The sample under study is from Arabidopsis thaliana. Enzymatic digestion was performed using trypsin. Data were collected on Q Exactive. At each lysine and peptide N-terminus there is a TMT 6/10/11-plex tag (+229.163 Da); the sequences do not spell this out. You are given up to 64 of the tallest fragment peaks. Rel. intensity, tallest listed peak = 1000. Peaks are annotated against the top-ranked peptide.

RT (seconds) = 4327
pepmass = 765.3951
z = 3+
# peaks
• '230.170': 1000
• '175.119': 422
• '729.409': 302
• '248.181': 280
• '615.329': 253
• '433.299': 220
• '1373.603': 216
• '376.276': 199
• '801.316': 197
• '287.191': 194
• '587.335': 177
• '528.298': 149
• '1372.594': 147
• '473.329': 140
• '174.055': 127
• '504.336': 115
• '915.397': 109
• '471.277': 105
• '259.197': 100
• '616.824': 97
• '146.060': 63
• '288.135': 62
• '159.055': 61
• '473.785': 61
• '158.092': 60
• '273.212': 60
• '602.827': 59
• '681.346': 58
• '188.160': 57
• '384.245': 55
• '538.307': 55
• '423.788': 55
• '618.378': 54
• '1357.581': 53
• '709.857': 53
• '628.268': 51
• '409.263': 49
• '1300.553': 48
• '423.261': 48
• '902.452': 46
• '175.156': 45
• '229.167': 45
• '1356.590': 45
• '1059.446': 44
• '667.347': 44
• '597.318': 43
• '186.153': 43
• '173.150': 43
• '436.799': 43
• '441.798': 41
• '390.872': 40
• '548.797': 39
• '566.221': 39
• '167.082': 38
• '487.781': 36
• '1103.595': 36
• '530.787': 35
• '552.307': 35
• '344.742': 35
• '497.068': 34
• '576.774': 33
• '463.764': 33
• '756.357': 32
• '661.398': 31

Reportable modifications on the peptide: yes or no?
No modification to report.

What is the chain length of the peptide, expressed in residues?
It has 14 residues.

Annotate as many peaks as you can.
376.276	y1 +K
433.299	y2 +G
504.336	y3 +A
618.378	y4 +N
423.261	b3²⁺ +KEE
487.781	b4²⁺ +E
1103.595	b5 +E
552.307	b5²⁺
616.824	b6²⁺ +E
681.346	b7²⁺ +E
709.857	b8²⁺ +G
729.409	y5-H2O
230.170	cleaved tag

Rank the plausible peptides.
KEEEEEEGEENAGK, near certain

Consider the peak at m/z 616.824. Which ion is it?
The signal at m/z 616.824 corresponds to b6²⁺, namely the first 6 residues (KEEEEE), charge 2+.

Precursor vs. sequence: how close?
The m/z should be 765.3916 in theory, so the error is +4.6 ppm.